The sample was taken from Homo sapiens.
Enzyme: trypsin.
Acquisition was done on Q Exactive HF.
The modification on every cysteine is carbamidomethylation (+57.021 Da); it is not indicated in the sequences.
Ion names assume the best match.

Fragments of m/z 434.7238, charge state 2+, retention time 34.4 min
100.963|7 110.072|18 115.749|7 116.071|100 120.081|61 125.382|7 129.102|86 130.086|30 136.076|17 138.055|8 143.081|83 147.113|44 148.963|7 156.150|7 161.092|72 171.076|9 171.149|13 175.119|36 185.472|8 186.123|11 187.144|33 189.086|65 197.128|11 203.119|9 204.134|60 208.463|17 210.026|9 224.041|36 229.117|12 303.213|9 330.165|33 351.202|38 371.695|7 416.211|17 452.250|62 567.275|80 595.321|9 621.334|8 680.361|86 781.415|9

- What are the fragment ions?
  147.113 y1
204.134 y2
351.202 y3
452.250 y4
567.275 y5
680.361 y6
781.415 y7
189.086 b2
129.102 y1-H2O
130.086 y1-NH3
186.123 y2-H2O
171.076 b2-H2O
161.092 a2
229.117 int LD
330.165 int TLD
120.081 imm(F)

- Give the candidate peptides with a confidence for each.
  STLDTFGK, 99%